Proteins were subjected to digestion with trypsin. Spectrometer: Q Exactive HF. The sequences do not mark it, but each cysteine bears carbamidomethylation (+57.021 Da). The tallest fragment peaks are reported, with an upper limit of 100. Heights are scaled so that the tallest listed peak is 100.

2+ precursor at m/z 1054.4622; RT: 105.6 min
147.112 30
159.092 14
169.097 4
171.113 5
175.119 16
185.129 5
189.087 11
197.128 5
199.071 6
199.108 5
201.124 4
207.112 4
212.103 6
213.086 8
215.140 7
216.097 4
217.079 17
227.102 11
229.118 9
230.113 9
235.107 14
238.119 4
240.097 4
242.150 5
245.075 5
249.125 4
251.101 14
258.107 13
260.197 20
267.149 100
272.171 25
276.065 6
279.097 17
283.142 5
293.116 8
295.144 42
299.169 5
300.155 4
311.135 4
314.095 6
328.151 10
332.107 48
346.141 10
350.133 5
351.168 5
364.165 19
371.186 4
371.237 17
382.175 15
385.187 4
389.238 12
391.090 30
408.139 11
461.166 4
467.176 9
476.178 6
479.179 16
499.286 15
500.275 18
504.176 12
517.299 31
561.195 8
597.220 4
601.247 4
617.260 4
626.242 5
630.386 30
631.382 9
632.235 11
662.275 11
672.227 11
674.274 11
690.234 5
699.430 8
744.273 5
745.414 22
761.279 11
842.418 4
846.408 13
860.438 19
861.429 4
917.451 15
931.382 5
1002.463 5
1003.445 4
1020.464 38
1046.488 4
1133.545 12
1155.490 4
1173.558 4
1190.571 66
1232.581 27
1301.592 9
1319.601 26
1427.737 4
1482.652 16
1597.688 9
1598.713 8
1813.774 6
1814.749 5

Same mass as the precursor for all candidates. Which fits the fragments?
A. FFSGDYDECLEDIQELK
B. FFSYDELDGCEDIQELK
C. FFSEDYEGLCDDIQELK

FFSEDYEGLCDDIQELK, candidate C. b and y ions matched in the spectrum: 9 for A, 10 for B and 17 for C.

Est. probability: 99%
What each peak is: 267.149 is a2 | 1190.571 is y10 | 332.107 is SED internal | 295.144 is b2 | 1020.464 is y8 | 517.299 is y4 | 391.090 is CDD internal | 630.386 is y5 | 147.112 is y1 | 1319.601 is y11 | 745.414 is y6 | 260.197 is y2 | 364.165 is b3-H2O | 860.438 is y7 | 500.275 is y4-NH3 | 279.097 is DY internal | 479.179 is FSED internal | 1482.652 is y12 | 382.175 is b3 | 499.286 is y4-H2O | 235.107 is FS internal | 251.101 is DY-CO internal | 258.107 is QE internal | 1133.545 is y9 | 389.238 is y3 | 504.176 is LCDD internal | 408.139 is EDY internal | 1301.592 is y11-H2O | 230.113 is QE-CO internal | 1597.688 is y13 | 229.118 is DI internal | 276.065 is CD internal | 314.095 is SED-H2O internal | 1813.774 is y15 | 245.075 is ED internal | 350.133 is YEG internal | 171.113 is GL internal | 242.150 is IQ internal | 1002.463 is y8-H2O | 626.242 is b5 | 300.155 is EGL internal | 207.112 is FS-CO internal | 201.124 is DI-CO internal | 1173.558 is y10-NH3 | 1003.445 is y8-NH3 | 240.097 is QE-H2O internal | 842.418 is y7-H2O